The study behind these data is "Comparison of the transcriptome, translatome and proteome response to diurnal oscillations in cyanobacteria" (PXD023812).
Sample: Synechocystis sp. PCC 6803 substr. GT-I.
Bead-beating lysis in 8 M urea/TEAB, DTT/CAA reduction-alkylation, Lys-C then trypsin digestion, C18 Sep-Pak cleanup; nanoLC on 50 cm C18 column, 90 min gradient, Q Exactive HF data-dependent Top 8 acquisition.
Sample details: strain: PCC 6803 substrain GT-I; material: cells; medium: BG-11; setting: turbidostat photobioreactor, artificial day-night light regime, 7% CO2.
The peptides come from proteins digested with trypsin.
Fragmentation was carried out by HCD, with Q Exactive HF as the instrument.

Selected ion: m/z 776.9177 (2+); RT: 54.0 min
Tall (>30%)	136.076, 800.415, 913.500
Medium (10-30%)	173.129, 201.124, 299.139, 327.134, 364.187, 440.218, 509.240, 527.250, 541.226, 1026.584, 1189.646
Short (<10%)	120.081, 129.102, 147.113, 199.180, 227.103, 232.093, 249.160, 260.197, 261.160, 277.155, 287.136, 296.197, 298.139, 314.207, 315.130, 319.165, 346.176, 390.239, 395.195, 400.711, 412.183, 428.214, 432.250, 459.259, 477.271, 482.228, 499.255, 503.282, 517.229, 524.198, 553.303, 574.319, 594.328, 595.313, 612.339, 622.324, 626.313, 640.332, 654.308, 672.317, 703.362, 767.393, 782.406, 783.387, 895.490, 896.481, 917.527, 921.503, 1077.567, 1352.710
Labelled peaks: y1 +K at 147.113; y2 +L at 260.197; y4 +NE at 503.282; y5 +A at 574.319; y6 +E at 703.362; y7 +P at 800.415; y7(2+) at 400.711; y8 +L at 913.500; y9 +L at 1026.584; y10 +Y at 1189.646; y11 +Y at 1352.710; b2 +SI at 201.124; b3 +Y at 364.187; b4 +Y at 527.250; b5 +L at 640.332; y1-18 at 129.102; y7-18 at 782.406; y7-17 at 783.387; y8-18 at 895.490; b3-18 at 346.176; b4-18 at 509.240; b5-18 at 622.324; a2 at 173.129; a4 at 499.255; a5 at 612.339; internal-PE at 227.103; internal-IY-28 at 249.160; internal-IY at 277.155; internal-PEA at 298.139; internal-YY-28 at 299.139; internal-EAN at 315.130; internal-YY at 327.134; internal-YLL at 390.239; internal-PEAN at 412.183; internal-ANEL at 428.214; internal-IYY at 440.218; internal-PEANE at 541.226; internal-IYYL at 553.303; internal-PEANEL at 654.308; imm Y at 136.076
Possible peptides: {"SIYYLLPEANELK": "99%"}
Modified residues: none | Calculated monoisotopic mass: 1551.8185 Da | Precursor mass error: +1.5 ppm | Share of listed intensity explained: 90% | Protein's organism: Synechocystis sp. | Order not shown by the fragments: S1-I2, N10-E11